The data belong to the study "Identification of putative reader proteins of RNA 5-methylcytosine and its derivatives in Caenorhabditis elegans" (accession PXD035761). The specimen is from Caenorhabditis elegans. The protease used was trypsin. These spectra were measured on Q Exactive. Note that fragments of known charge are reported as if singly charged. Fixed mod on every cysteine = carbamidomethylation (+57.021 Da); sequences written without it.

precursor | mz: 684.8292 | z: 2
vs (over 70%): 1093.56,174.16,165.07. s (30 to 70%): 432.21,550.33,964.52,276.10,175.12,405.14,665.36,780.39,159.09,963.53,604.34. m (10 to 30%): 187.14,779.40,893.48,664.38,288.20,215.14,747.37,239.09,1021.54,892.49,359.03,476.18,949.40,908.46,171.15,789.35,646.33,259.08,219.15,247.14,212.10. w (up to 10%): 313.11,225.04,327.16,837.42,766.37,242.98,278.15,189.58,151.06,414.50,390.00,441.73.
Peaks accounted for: y1 +R at 175.12 | y2 +I at 288.20 | y4 +YV at 550.33 | y5 +N[Deamidated] at 665.36 | y6 +D at 780.39 | y7 +L at 893.48 | y8 +A at 964.52 | y9 +E at 1093.56 | b2 +M[Oxidation]Q at 276.10 | b3 +E at 405.14 | b4 +A at 476.18 | b2-CH4SO at 212.10 | b2-NH3 at 259.08
Peptide: M[Oxidation]QEALDN[Deamidated]YVIR
Reliability: 99%
Could also be: none in contention
Elemental formula: C58H93N15O21S
Calculated monoisotopic mass: 1367.6391 Da
Backbone bonds with an ion: 8 of 10
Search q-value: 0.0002
Protein's organism: Caenorhabditis elegans
Neutral mass: 1367.644 Da